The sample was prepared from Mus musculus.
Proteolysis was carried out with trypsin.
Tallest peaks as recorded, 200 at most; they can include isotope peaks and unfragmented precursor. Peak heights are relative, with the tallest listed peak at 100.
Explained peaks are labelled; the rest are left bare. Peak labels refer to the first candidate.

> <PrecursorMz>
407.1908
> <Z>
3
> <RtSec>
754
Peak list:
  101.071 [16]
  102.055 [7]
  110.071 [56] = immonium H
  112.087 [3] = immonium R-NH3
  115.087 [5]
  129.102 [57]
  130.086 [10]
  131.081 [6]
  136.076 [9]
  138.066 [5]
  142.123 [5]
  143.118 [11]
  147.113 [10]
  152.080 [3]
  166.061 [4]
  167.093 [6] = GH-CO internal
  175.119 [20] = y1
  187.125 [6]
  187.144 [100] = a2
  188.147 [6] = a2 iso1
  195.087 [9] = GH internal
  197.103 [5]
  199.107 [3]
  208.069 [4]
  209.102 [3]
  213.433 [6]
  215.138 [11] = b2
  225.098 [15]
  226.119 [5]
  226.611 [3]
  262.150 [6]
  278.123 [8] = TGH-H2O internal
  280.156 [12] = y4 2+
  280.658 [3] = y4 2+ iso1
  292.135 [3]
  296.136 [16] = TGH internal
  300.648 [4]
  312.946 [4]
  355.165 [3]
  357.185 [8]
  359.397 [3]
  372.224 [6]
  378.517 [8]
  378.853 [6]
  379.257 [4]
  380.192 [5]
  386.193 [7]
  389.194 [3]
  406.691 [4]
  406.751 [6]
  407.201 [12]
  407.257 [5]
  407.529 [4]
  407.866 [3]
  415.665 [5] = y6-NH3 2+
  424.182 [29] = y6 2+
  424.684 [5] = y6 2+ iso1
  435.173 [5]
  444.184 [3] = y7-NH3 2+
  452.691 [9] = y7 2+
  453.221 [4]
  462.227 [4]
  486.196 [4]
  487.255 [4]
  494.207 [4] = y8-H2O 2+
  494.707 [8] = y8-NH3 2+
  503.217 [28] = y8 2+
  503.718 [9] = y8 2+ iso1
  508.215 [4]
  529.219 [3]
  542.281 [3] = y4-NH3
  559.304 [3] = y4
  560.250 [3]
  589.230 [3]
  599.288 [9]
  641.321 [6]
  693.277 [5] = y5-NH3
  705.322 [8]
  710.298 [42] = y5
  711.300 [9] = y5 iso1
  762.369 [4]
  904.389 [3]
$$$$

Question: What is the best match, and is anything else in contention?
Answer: TITGHC(triox)NNRR, probability 0.90

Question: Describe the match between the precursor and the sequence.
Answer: Expected m/z 407.1914; deviation -1.5 ppm.

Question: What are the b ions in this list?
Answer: b2.